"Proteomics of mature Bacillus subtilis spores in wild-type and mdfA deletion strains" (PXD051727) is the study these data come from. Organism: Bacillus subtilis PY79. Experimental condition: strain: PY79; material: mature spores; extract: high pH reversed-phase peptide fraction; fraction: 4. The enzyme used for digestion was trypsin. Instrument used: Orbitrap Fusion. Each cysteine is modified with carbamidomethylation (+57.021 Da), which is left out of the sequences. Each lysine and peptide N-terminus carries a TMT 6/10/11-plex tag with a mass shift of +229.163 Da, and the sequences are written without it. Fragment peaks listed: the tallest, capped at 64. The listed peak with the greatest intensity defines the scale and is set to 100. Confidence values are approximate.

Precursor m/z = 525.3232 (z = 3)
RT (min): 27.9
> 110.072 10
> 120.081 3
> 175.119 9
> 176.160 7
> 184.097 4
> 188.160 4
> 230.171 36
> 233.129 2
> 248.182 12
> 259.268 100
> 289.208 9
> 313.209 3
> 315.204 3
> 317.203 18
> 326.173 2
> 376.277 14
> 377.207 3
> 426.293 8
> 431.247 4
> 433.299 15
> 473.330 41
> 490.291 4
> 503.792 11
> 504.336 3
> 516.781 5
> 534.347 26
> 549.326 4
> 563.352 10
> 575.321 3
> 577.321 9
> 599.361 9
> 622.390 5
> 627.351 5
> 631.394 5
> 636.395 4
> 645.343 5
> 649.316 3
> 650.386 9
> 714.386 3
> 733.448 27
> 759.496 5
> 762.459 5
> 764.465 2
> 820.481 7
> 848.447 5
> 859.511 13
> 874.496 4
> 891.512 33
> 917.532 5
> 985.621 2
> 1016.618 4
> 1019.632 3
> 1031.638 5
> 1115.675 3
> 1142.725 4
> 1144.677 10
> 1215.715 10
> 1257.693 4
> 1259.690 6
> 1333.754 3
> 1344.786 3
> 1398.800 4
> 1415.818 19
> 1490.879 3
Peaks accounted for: 230.171 whole tag, 317.203 b1, 563.352 y8-NH3++, 1144.677 b6, 1215.715 b7, 175.119 y1, 599.361 b7-H2O++, 289.208 a1, 1016.618 b5, 1142.725 y8
Plausible peptides:
- SDKQVQAIAR | 60%
- something else | 40%
Measured neutral mass: 1572.948 Da